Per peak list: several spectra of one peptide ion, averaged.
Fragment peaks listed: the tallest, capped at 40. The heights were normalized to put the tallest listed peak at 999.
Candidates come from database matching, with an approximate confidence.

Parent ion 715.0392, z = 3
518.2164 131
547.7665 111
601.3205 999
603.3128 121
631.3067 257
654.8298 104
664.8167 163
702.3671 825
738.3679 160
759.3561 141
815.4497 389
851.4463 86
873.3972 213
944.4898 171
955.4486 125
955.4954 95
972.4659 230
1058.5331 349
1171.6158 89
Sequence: FSPDAIQNVLNELTPETVR (confidence 0.99)
Mods: none
Share of listed intensity explained: 74%
Backbone bonds with an ion: 9 of 18
Identified fragments: b5 518.2164; y5 601.3205; y6 702.3671; b7 759.3561; y7 815.4497; b8 873.3972; y8 944.4898; b9 972.4659; y9 1058.5331; y10 1171.6158

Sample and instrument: The biological source of the sample is Zea mays. Fragmentation mode: CID.